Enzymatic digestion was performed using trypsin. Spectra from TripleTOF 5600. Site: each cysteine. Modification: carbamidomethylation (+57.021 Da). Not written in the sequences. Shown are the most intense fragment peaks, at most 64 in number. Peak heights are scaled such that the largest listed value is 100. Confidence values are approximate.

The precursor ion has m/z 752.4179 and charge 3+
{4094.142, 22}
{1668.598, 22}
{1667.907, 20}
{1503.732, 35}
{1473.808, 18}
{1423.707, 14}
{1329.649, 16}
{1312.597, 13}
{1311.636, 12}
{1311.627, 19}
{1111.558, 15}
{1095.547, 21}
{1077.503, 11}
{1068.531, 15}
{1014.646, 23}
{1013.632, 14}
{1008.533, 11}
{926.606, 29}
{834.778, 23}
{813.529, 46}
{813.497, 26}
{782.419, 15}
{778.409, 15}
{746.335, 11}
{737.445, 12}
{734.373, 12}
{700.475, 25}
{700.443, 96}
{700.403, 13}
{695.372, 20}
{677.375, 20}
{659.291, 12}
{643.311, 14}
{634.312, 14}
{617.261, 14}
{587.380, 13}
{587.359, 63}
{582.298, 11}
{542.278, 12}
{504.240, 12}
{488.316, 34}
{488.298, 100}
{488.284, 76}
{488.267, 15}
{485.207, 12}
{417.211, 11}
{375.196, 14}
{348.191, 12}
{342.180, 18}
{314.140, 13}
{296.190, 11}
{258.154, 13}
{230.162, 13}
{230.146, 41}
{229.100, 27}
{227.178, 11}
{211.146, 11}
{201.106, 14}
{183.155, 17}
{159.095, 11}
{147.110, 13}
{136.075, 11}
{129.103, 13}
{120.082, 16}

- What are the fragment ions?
  147.11 y1 +K
488.28 y4 +PMI
587.36 y5 +V
700.44 y6 +L
813.53 y7 +L
926.61 y8 +L
1013.63 y9 +S
695.37 b6
782.42 b7 +S
1095.55 b10 +PDT
1329.65 b12 +FS
129.10 y1-18
677.38 b6-18
1311.63 b12-18
348.19 int(SLF)
120.08 F immonium

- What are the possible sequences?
  1. LSLFSFSPDTFSLLLVPMIK (very high)

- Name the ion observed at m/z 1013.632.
  The m/z 1013.632 peak is y9, meaning the last 9 residues (SLLLVPMIK), charge 1+.

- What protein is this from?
  glutamate synthase (NADH) (A0A0K0ESL4), residues 506 to 525 (shared; other genes: 1).